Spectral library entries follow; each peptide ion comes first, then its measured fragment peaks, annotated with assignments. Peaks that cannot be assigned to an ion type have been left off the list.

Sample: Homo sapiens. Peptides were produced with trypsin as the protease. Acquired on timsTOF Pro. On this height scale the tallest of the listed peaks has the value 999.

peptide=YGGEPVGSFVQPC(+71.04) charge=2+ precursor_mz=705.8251
290.119(999) y2
400.167(165) y3-H2O
407.158(133) b4
488.249(42) int. PVGSF
587.323(246) int. PVGSFV
603.278(135) b6
660.299(98) b7
729.326(43) b8-H2O
747.331(135) b8
866.402(62) a9
876.385(46) b9-H2O
894.401(238) b9
965.477(62) a10
993.464(162) b10
1004.492(35) y9
1103.530(47) b11-H2O
1104.517(49) b11-NH3
1121.525(342) b11
Chance of being right: 99%

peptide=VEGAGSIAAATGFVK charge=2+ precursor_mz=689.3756
229.118(86) b2
240.098(33) int. EGA-H2O
258.108(70) int. EGA
286.141(278) b3
315.131(37) int. EGAG
329.183(102) a4
357.182(55) b4
405.214(32) int. TGFV
450.273(234) y4
483.220(44) b6-H2O
551.319(341) y5
566.308(54) y13-H2O++
596.306(66) b7-H2O
604.347(46) y6-H2O
622.356(383) y6
675.387(48) y7-H2O
693.393(591) y7
746.417(42) y8-H2O
764.432(999) y8
877.515(402) y9
964.549(171) y10
1003.562(36) y11-H2O
1021.568(558) y11
1092.604(90) y12
1131.624(57) y13-H2O
1149.626(505) y13
1278.675(67) y14
Chance of being right: 99%